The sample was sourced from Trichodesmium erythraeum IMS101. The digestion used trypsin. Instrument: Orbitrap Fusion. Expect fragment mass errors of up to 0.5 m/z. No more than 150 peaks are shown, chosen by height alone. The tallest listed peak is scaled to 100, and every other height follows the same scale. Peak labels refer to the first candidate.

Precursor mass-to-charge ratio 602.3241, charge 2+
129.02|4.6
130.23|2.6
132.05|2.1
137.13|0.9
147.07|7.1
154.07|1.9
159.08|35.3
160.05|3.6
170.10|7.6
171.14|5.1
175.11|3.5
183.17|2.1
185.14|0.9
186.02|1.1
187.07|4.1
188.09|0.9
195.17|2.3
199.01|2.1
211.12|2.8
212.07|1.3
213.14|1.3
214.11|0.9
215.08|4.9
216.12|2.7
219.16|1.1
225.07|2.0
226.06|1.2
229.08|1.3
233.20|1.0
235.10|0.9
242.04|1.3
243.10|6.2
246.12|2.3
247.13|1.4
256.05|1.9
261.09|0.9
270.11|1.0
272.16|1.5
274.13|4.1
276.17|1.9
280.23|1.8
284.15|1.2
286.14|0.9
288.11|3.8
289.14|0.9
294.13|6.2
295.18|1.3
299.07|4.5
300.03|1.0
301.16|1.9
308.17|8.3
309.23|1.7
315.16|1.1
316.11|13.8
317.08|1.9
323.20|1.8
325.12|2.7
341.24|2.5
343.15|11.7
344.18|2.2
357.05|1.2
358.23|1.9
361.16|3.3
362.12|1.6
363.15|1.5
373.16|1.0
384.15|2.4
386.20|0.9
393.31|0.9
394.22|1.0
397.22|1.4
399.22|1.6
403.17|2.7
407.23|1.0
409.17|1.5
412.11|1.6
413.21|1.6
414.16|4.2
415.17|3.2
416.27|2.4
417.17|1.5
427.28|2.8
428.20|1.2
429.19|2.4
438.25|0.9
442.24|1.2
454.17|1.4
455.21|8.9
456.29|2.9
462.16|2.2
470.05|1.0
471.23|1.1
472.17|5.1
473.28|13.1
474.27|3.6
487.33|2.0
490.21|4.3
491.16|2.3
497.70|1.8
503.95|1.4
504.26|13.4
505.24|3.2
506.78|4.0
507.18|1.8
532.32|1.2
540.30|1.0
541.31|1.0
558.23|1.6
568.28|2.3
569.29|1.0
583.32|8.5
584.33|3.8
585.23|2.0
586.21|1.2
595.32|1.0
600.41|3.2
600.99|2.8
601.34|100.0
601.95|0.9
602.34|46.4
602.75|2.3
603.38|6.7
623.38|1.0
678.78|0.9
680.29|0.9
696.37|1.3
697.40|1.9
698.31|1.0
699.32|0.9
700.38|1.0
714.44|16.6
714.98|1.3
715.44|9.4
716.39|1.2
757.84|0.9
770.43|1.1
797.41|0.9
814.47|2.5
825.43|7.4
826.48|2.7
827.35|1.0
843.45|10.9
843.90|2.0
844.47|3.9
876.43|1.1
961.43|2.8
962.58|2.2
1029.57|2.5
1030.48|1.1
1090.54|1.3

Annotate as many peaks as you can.
294.13 is y2 +FK; 407.23 is y3 +I; 504.26 is y4 +P; 714.44 is y6 +IP; 843.45 is y7 +E; 175.11 is b2 +SS; 361.16 is b3 +W; 490.21 is b4 +E; 700.38 is b6 +IP; 797.41 is b7 +P; 129.02 is y1-H2O; 276.17 is y2-H2O; 583.32 is y5-H2O; 697.40 is y6-NH3; 825.43 is y7-H2O; 343.15 is b3-H2O; 472.17 is b4-H2O; 462.16 is a4; 159.08 is imm(W); 505.24 is y4 isotope; 698.31 is y6-NH3 isotope

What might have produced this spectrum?
- SSWEIPPIFK, probability 0.99

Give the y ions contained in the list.
y2, y3, y4, y6 and y7.